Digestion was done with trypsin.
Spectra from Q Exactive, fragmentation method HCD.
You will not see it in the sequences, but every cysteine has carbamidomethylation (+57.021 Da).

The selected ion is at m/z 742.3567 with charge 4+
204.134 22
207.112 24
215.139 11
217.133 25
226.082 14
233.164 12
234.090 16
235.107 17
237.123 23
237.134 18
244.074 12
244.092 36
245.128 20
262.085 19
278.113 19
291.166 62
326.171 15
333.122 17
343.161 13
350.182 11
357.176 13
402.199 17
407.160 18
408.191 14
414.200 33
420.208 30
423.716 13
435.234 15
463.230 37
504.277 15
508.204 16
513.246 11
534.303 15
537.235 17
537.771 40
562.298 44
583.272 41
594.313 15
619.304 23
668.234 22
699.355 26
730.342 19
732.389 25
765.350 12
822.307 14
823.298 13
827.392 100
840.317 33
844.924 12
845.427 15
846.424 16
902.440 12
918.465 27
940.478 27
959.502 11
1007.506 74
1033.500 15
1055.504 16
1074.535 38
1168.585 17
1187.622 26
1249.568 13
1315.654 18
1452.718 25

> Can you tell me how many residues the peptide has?
25 residues long.

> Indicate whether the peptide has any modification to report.
No, there is none to report.

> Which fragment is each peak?
204.134 y2
291.166 y3
420.208 y4
583.272 y5
730.342 y6
827.392 y7
414.200 y7^2+
940.478 y8
1055.504 y9
1168.585 y10
1315.654 y11
1452.718 y12
844.924 y14^2+
902.440 y15^2+
1007.506 y17^2+
333.122 b3
840.317 b7
402.199 y4-H2O
822.307 b7-H2O
823.298 b7-NH3
217.133 internal-PF-CO
226.082 internal-NE-H2O
234.090 internal-CT-CO
237.134 internal-HV
244.074 internal-CT-H2O
244.092 internal-NE
245.128 internal-PF
262.085 internal-CT
278.113 internal-YN
326.171 internal-PLD
357.176 internal-NEI
408.191 internal-PFY
463.230 internal-PLDH
508.204 internal-TYNE
513.246 internal-HFLD
537.235 internal-PFYE
562.298 internal-PLDHV
699.355 internal-PLDHVH
845.427 y14^2+ iso1

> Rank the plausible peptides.
TACTYNEIPLDHVHFLDLPFYESGK
Chance of being right: 0.99
Another precursor seems to contribute: FSDTDWLDEISR/2 at m/z 742.34, with b2 235.107, y4 504.277, y5 619.304, y6 732.389, y7 918.465, y10 1249.568